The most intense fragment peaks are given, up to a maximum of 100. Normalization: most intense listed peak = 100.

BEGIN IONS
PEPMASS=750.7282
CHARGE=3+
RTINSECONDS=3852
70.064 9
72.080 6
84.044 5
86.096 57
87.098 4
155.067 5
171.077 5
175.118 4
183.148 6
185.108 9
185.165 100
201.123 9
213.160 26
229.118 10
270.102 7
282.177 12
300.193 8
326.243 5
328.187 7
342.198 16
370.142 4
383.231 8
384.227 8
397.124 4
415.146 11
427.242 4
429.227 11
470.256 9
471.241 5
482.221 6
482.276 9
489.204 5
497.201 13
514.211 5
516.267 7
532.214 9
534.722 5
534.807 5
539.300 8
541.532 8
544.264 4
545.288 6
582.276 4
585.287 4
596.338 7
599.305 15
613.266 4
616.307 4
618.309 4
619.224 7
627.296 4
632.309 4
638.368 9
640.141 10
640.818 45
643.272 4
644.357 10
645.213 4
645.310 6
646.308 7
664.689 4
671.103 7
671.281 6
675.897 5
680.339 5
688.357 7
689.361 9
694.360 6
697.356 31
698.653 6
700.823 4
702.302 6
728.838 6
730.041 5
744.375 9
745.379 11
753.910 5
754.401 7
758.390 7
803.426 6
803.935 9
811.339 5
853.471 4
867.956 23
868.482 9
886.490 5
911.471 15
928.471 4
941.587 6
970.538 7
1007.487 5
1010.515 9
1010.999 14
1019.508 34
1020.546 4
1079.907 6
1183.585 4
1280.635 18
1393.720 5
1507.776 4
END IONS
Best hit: LVST(fo)SEVILPNSENTVGGHLR
Est. probability: 55%
Lower-ranked matches: LVS(fo)TSEVILPNSENTVGGHLR (confidence 25%); LVSTS(fo)EVILPNSENTVGGHLR (confidence 5%)
Neutral mass: 2249.163 Da
Peak identities under the best match: 70.064 is Imm-P | 72.080 is Imm-V | 84.044 is Imm-E-H2O | 86.096 is Imm-L/I | 87.098 is Imm-L/I 13C | 175.118 is y1 | 185.165 is a2 | 201.123 is internal TV | 213.160 is b2 | 229.118 is internal EV | 282.177 is b3-H2O | 300.193 is b3 | 326.243 is internal VIL | 427.242 is y8++ | 429.227 is b4 | 482.276 is y4 | 516.267 is b5 | 539.300 is y5 | 627.296 is b6-H2O | 632.309 is y12-NH3++ | 638.368 is y6 | 640.818 is y12++ | 645.310 is b6 | 688.357 is y13-H2O++ | 697.356 is y13++ | 744.375 is b7 | 745.379 is y14-NH3++ | 753.910 is y14++ | 803.426 is y15++ | 803.935 is y15++ 13C | 853.471 is y8 | 867.956 is y16++ | 911.471 is y17++ | 970.538 is b9 | 1010.515 is y19-H2O++ | 1010.999 is y19-NH3++ | 1019.508 is y19++ | 1183.585 is y11 | 1280.635 is y12 | 1393.720 is y13

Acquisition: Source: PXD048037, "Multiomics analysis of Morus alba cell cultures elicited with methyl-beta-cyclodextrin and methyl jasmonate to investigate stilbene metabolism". The sample is from Morus alba. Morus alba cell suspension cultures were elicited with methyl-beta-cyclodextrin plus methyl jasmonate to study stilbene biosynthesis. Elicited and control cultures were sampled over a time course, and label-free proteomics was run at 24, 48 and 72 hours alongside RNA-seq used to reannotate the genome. Experimental condition: material: suspension culture cells; extract: total protein, phenol extraction, tryptic digest. Digestion: trypsin. Instrument and fragmentation method: 6550 iFunnel Q-TOF LC/MS, CID.